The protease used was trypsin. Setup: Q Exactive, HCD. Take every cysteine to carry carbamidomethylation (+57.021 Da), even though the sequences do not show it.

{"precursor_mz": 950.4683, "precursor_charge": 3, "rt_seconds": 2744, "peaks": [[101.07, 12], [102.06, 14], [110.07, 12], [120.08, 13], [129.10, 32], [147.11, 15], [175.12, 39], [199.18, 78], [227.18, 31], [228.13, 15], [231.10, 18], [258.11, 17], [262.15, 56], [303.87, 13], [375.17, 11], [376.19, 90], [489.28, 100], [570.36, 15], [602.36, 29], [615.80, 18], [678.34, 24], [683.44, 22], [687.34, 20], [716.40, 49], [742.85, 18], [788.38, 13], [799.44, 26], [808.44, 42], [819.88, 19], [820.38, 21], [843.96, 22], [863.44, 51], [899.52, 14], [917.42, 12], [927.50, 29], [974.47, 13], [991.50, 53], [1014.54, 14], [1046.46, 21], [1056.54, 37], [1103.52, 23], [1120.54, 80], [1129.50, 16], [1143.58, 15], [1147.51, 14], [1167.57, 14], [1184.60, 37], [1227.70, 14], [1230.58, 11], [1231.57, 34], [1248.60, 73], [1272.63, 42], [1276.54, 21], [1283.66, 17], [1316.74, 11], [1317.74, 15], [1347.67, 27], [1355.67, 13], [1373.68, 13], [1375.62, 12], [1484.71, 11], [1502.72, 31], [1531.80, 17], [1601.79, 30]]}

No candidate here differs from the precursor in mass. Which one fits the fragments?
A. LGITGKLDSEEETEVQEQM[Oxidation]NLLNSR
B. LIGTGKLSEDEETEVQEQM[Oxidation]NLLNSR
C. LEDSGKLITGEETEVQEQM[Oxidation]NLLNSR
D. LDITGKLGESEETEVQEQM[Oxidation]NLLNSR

Candidate B. Matched b and y ions by option: 20 for A, 22 for B, 18 for C and 19 for D.

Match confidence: 99%
Identified fragments: imm(Q) (101.07) | imm(E) (102.06) | y1 (175.12) | a2 (199.18) | b2 (227.18) | int. VQ (228.13) | int. ET (231.10) | int. QE (258.11) | y2 (262.15) | int. M[Oxidation]NL (375.17) | y3 (376.19) | y4 (489.28) | b6 (570.36) | y5 (602.36) | y10-H2O 2+ (615.80) | b13-H2O 2+ (678.34) | b7 (683.44) | b13 2+ (687.34) | y6 (716.40) | b14-H2O 2+ (742.85) | y7-CH4SO (799.44) | y7 (863.44) | b9 (899.52) | y8-CH4SO (927.50) | y8-NH3 (974.47) | y8 (991.50) | b10 (1014.54) | y9-CH4SO (1056.54) | y9-NH3 (1103.52) | y9 (1120.54) | b11 (1143.58) | y10-CH4SO (1184.60) | y10-H2O (1230.58) | y10-NH3 (1231.57) | y10 (1248.60) | b12 (1272.63) | y11-CH4SO (1283.66) | y11 (1347.67) | b13-H2O (1355.67) | b13 (1373.68) | b14-H2O (1484.71) | b14 (1502.72) | b15 (1601.79)